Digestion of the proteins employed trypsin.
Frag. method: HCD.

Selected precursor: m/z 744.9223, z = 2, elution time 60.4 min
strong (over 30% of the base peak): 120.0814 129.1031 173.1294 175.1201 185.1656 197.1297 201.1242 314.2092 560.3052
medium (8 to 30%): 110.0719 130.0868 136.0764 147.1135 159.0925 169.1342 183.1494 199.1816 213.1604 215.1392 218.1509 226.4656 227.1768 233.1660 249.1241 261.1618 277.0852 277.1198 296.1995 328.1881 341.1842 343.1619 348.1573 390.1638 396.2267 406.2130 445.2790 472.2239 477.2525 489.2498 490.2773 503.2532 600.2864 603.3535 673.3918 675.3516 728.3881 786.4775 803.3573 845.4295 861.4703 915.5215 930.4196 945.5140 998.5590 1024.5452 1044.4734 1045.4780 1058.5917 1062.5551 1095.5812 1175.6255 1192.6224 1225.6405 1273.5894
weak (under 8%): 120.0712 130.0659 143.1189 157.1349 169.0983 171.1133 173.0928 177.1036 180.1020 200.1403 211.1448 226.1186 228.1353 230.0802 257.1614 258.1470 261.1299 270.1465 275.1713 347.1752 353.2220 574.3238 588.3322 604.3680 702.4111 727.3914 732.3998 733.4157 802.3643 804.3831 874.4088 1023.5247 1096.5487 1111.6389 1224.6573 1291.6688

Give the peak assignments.
147.1135	y1
218.1509	y2
560.3052	y5
673.3918	y6
786.4775	y7
915.5215	y8
1062.5551	y9
201.1242	b2
314.2092	b3
574.3238	b5
129.1031	y1-H2O
130.0868	y1-NH3
200.1403	y2-H2O
998.5590	y9-CH4SO
1111.6389	y10-CH4SO
296.1995	b3-H2O
173.1294	a2
343.1619	int. IND
503.2532	int. LIM[Oxidation]E

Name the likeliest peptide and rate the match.
TVLIM[Oxidation]ELINDIAK, 0.98

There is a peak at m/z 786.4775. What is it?
It is y7 at m/z 786.4775: the last 7 residues (LINDIAK), charge 1+.

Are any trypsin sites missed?
No missed cleavages.